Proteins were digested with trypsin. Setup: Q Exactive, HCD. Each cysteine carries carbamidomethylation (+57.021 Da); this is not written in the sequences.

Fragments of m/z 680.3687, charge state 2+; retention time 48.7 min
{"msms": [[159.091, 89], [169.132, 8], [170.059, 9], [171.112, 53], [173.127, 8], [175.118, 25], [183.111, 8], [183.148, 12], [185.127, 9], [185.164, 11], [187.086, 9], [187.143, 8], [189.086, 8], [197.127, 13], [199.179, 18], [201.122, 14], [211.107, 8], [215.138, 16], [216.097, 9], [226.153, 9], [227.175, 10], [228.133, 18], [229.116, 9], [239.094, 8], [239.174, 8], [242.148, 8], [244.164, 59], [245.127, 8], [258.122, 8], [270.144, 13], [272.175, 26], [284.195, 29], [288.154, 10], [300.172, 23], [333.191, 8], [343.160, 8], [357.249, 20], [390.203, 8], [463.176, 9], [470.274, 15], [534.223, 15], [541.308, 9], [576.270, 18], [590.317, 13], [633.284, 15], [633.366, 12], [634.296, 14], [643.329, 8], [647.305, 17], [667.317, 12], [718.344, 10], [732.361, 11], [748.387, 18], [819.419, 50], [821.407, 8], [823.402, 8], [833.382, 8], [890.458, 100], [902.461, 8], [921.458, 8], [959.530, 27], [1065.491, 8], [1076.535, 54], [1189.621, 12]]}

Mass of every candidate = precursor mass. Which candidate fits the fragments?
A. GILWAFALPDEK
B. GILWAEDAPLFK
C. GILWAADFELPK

Selected: C, GILWAADFELPK. Matched b and y ions stand at 8 for A, 8 for B and 11 for C.

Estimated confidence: 99%
What each peak is: imm(W) = 159.09, b2 = 171.11, IL-28 internal = 199.18, y2-18 = 226.15, IL internal = 227.18, y2 = 244.16, WA internal = 258.12, LW-28 internal = 272.18, b3 = 284.20, LW internal = 300.17, y3 = 357.25, FEL internal = 390.20, b4 = 470.27, b5 = 541.31, y6 = 748.39, y7 = 819.42, y8 = 890.46, y9 = 1076.54, y10 = 1189.62